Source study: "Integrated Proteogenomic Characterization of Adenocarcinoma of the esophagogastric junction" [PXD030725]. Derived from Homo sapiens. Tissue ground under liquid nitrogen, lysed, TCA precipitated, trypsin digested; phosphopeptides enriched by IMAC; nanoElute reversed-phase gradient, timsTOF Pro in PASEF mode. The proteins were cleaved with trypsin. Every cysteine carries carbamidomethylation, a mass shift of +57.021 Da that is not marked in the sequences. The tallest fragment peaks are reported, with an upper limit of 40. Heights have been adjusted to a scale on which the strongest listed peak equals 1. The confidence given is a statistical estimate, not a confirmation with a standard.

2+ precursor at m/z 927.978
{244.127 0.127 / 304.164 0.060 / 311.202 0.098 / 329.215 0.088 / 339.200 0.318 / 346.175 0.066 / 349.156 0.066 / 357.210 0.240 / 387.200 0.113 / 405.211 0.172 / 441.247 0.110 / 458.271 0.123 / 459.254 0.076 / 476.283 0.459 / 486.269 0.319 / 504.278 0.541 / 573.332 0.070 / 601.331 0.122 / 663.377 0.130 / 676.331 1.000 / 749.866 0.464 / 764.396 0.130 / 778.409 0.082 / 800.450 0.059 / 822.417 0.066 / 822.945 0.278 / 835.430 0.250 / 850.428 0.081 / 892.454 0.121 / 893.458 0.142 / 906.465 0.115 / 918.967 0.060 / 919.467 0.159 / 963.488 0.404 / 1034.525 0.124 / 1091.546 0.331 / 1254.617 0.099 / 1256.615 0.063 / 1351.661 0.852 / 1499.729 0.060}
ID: GVSLFPYGAGAGDLEFVR
Confidence in the match: near certain, 99%
PTMs: none
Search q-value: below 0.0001
Protein's organism: Homo sapiens
Observed mass: 1853.941 Da
Interpreted peaks: 676.331 y13^2+ | 1351.661 y13 | 504.278 b5 | 749.866 y14^2+ | 476.283 a5 | 963.488 y9 | 1091.546 y11 | 486.269 b5-18 | 339.200 b4-18 | 835.430 y7 | 357.210 b4 | 919.467 parent-17^2+ | 663.377 y5 | 764.396 b7 | 244.127 b3 | 1034.525 y10 | 601.331 b6 | 892.454 b9 | 906.465 y8 | 1254.617 y12 | 329.215 a4 | 778.409 y6 | 918.967 parent-18^2+